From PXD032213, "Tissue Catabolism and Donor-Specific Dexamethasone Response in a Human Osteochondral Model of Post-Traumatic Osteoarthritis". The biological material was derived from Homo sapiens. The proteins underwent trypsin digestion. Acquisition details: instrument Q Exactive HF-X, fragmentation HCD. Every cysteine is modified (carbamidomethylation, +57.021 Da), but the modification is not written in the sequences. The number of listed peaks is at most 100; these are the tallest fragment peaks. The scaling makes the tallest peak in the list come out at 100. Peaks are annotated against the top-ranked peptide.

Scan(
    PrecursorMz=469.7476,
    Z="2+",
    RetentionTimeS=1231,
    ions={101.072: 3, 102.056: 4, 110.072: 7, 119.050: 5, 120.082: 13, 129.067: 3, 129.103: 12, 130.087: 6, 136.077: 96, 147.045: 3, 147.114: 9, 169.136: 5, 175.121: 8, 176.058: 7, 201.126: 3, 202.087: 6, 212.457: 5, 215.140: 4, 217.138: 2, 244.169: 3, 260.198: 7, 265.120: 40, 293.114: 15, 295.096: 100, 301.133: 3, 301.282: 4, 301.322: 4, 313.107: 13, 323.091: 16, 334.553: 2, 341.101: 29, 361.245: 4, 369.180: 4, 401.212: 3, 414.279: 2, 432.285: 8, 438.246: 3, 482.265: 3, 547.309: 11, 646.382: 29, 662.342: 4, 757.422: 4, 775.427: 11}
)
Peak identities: {"y1": 147.114, "y2": 260.198, "y3": 361.245, "y4": 432.285, "y5": 547.309, "y6": 646.382, "y7": 775.427, "b2": 293.114, "y1-H2O": 129.103, "y1-NH3": 130.087, "y4-H2O": 414.279, "y7-H2O": 757.422, "a2": 265.120, "TL internal": 215.140, "Imm-E": 102.056, "Imm-Y": 136.077}
Plausible peptides:
- YEVDATLK, 0.99
PTMs: none | Formula: C42H67N9O15 | Calculated mass: 937.4757 Da | Precursor error: +5.3 ppm | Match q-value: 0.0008 | Termini: one end was not made by the enzyme | Order not shown by the fragments: none